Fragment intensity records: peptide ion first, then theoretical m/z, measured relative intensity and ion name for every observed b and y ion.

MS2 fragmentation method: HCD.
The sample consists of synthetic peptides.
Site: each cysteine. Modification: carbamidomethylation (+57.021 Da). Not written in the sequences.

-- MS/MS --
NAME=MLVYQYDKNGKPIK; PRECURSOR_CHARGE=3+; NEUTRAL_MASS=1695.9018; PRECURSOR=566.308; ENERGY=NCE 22
Mass       Intensity  Annotation
147.113    36         y(1)
245.132    306        b(2)
344.200    67         b(3)
357.250    26         y(3)
392.756    16         y(7)++
507.264    12         b(4)
531.801    18         y(9)++
595.830    54         y(10)++
635.322    9          b(5)
656.409    9          y(6)
670.837    8          b(11)++
677.362    331        y(11)++
726.896    1000       y(12)++
775.905    18         b(13)++
783.438    315        y(13)++
913.412    7          b(7)

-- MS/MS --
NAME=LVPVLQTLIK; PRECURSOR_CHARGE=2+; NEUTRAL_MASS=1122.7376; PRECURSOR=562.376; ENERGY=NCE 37
Mass       Intensity  Annotation
147.113    238        y(1)
213.160    165        b(2)
260.197    210        y(2)
310.213    158        b(3)
373.281    86         y(3)
456.300    484        y(8)++
474.329    212        y(4)
602.387    183        y(5)
715.471    1000       y(6)
814.540    391        y(7)
911.592    387        y(8)

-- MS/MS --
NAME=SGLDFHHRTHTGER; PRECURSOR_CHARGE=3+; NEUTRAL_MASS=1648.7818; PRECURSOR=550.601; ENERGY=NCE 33
Mass       Intensity  Annotation
145.061    92         b(2)
175.119    158        y(1)
258.145    79         b(3)
300.148    12         y(5)++
350.672    9          y(6)++
361.183    33         y(3)
373.172    134        b(4)
428.723    222        y(7)++
462.231    102        y(4)
475.733    57         b(8)++
497.252    821        y(8)++
520.240    25         b(5)
526.257    14         b(9)++
565.782    565        y(9)++
594.786    27         b(10)++
599.290    65         y(5)
639.316    671        y(10)++
645.310    11         b(11)++
657.299    87         b(6)
673.821    13         b(12)++
696.829    1000       y(11)++
700.337    108        y(6)
738.342    64         b(13)++
753.371    229        y(12)++
781.882    140        y(13)++
794.358    26         b(7)
856.438    6          y(7)
950.459    6          b(8)

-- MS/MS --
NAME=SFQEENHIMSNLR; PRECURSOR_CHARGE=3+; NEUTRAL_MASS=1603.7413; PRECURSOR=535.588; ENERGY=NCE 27
Mass       Intensity  Annotation
175.119    43         y(1)
235.108    296        b(2)
288.203    15         y(2)
363.166    32         b(3)
402.246    16         y(3)
435.734    84         y(7)++
436.680    14         b(7)++
489.278    151        y(4)
492.209    11         b(4)
492.756    113        y(8)++
557.277    148        y(9)++
620.318    355        y(5)
621.798    665        y(10)++
685.828    1000       y(11)++
733.403    150        y(6)
759.362    67         y(12)++
870.461    41         y(7)
984.504    34         y(8)
1113.547   26         y(9)

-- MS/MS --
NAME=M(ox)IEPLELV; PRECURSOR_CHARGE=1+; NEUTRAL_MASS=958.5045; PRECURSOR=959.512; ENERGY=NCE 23
Mass       Intensity  Annotation
261.127    76         b(2)
360.213    20         y(3)
390.169    196        b(3)
570.350    1000       y(5)
600.306    203        b(5)
699.392    149        y(6)
729.349    426        b(6)
842.433    647        b(7)

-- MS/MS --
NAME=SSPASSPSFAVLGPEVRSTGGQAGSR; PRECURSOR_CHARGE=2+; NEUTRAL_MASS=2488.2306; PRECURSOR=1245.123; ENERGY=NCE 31
Mass       Intensity  Annotation
175.071    69         b(2)
175.119    633        y(1)
319.172    178        y(3)
343.161    400        b(4)
390.210    301        y(4)
517.225    88         b(6)
575.290    118        y(6)
632.311    273        y(7)
679.842    334        y(14)++
733.359    230        y(8)
736.384    233        y(15)++
785.918    238        y(16)++
820.391    506        y(9)
848.378    147        b(9)
894.971    200        y(18)++
987.014    793        y(20)++
1018.484   260        b(11)
1030.530   286        y(21)++
1074.046   188        y(22)++
1075.560   1000       y(11)
1114.551   97         b(24)++
1131.568   196        b(12)
1158.091   750        y(24)++
1188.589   134        b(13)
1201.607   124        y(25)++
1285.642   359        b(14)
1301.656   122        y(13)
1358.677   218        y(14)
1414.685   192        b(15)
1471.761   95         y(15)

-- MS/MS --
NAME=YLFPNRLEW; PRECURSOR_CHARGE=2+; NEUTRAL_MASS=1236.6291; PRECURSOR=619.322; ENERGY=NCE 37
Mass       Intensity  Annotation
205.097    63         y(1)
277.155    356        b(2)
334.140    6          y(2)
407.714    137        y(6)++
424.223    4          b(3)
603.325    29         y(4)
717.368    126        y(5)
791.420    22         b(6)
814.421    1000       y(6)
904.504    10         b(7)
961.489    469        y(7)
1033.547   27         b(8)
1074.573   62         y(8)

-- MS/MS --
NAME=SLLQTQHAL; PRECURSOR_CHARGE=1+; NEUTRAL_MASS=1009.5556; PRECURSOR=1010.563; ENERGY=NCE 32
Mass       Intensity  Annotation
201.123    185        b(2)
314.207    184        b(3)
340.198    1000       y(3)
442.266    173        b(4)
468.257    128        y(4)
543.314    233        b(5)
569.304    311        y(5)
671.372    124        b(6)
697.363    133        y(6)
808.431    580        b(7)
810.447    131        y(7)
879.468    525        b(8)

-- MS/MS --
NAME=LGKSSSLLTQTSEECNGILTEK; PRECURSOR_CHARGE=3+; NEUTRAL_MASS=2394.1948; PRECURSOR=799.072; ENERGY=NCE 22
Mass       Intensity  Annotation
147.113    202        y(1)
276.155    367        y(2)
299.208    93         b(3)
377.203    918        y(3)
386.240    60         b(4)
393.740    100        b(8)++
444.263    177        b(9)++
467.737    137        y(8)++
473.272    108        b(5)
490.287    958        y(4)
508.293    426        b(10)++
532.258    109        y(9)++
558.817    661        b(11)++
560.304    145        b(6)
602.333    143        b(12)++
603.371    108        y(5)
640.295    200        y(11)++
660.393    309        y(6)
666.854    310        b(13)++
673.388    427        b(7)
690.819    329        y(12)++
731.375    550        b(14)++
754.849    351        y(13)++
774.436    371        y(7)
786.472    1000       b(8)
805.372    483        y(14)++
811.391    196        b(15)++
861.914    166        y(15)++
868.412    96         b(16)++
887.520    351        b(9)
896.923    147        b(17)++
934.466    611        y(8)
953.465    200        b(18)++
1010.007   190        b(19)++
1015.578   266        b(10)
1060.531   123        b(20)++
1063.509   590        y(9)
1116.626   199        b(11)
1192.551   404        y(10)
1279.583   616        y(11)
1332.701   114        b(13)
1380.631   342        y(12)

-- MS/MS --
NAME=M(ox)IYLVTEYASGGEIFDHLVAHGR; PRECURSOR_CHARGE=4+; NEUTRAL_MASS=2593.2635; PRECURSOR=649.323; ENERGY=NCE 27
Mass       Intensity  Annotation
175.119    16         y(1)
232.140    25         y(2)
261.127    62         b(2)
369.199    45         y(3)
395.228    19         y(7)++
424.190    74         b(3)
440.236    89         y(4)
469.909    18         y(13)+++
498.920    57         y(14)+++
522.599    16         y(15)+++
526.275    70         y(9)++
537.274    72         b(4)
539.305    73         y(5)
576.953    22         y(16)+++
582.817    102        y(10)++
636.343    139        b(5)
647.339    68         y(11)++
652.389    19         y(6)
675.849    198        y(12)++
704.360    592        y(13)++
737.390    66         b(6)
747.876    1000       y(14)++
783.395    509        y(15)++
789.448    101        y(7)
864.926    193        y(16)++
866.433    271        b(7)
929.448    51         y(17)++
979.971    47         y(18)++
1029.496   77         b(8)
1029.506   77         y(19)++
1051.543   46         y(9)